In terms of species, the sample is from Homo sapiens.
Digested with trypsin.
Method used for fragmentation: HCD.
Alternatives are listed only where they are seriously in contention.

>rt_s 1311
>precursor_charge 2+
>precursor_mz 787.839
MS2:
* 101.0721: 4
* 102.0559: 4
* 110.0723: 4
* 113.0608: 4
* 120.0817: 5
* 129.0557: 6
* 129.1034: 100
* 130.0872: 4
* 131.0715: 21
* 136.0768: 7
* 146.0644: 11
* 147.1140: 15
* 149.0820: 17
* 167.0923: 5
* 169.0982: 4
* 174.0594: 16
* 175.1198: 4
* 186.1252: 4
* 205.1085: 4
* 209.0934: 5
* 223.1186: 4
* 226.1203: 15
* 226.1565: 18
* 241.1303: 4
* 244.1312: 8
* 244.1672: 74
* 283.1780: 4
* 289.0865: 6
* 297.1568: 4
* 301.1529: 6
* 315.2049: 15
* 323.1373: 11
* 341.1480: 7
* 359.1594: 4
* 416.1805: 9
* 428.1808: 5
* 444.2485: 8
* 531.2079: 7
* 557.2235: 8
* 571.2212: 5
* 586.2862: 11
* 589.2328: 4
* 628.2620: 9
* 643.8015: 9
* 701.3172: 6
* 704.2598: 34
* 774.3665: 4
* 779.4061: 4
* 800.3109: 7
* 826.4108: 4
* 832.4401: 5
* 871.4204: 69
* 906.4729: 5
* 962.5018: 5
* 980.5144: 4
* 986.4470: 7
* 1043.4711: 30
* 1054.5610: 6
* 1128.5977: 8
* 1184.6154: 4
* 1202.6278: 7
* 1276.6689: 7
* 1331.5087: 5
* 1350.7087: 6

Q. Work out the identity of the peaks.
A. 129.1034 (y(1)-18) | 244.1672 (y(2)) | 871.4204 (y(8)) | 704.2598 (b(6)) | 1043.4711 (y(10)) | 226.1565 (y(2)-18) | 174.0594 (b(1)) | 315.2049 (y(3)) | 147.1140 (y(1)) | 146.0644 (a(1)) | 586.2862 (y(11)^2) | 628.2620 (int PSNEEA) | 416.1805 (int DDKG) | 643.8015 (y(12)^2) | 244.1312 (int DK) | 444.2485 (y(4)) | 557.2235 (int PSNEE) | 986.4470 (y(9)) | 289.0865 (b(2)) | 701.3172 (y(13)^2) | 301.1529 (int DKG) | 571.2212 (b(5)-18) | 1331.5087 (b(12)) | 428.1808 (int PSNE) | 102.0559 (Imm-E) | 589.2328 (b(5)) | 130.0872 (y(1)-17) | 169.0982 (int AP) | 359.1594 (int DDK) | 774.3665 (y(7)) | 186.1252 (int KG)

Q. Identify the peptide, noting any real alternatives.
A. [Acetyl]-MDDKGDPSNEEAPK
Match confidence: very high, 99%

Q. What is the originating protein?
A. Death-inducer obliterator 1 (DIDO1, Q9BTC0), residues 1 to 14.

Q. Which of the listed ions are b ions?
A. b1, b2, b5, b6 and b12.

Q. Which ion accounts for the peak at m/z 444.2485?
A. Ion y(4) is the peak at m/z 444.2485: the last 4 residues (EAPK), charge 1+.